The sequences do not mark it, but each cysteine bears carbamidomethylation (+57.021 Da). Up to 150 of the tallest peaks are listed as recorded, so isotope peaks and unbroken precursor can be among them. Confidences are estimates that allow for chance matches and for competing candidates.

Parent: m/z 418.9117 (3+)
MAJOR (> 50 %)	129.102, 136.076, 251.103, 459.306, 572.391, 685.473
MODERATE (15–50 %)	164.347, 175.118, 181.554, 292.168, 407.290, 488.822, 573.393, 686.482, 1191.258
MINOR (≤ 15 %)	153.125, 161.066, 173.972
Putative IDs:
- DYYKILGVKR, probability 0.99
Formula: C59H95N15O15
Monoisotopic mass: 1253.7132 Da
Error: +0.1 ppm
Share of listed intensity explained: 75%
Cleavages seen: 6 of 9
Protein match: DnaJ homolog subfamily C member 3 (DNAJC3, Q13217)
Taxon: Homo sapiens
Marked peaks: 175.118 y1, 459.306 y4, 572.391 y5, 685.473 y6, 407.290 y7++, 488.822 y8++, 251.103 a2, 292.168 int(YK), 136.076 imm Y, 573.393 y5 isotope, 686.482 y6 isotope

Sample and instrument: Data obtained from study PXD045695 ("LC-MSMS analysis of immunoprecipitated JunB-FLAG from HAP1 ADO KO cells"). Sample organism: Homo sapiens. Sample conditions: strain: HAP1; material: cells; genotype: ADO knockout, transfected with JUNB-FLAG plasmid; health: chronic myelogenous leukemia derived cell line; treatment: non-targeting control siRNA; dose: 25 nM siRNA; medium: IMDM; extract: JUNB-FLAG immunoprecipitation (Flag-Trap), Arg-C digest. Acquired on Orbitrap Eclipse with HCD.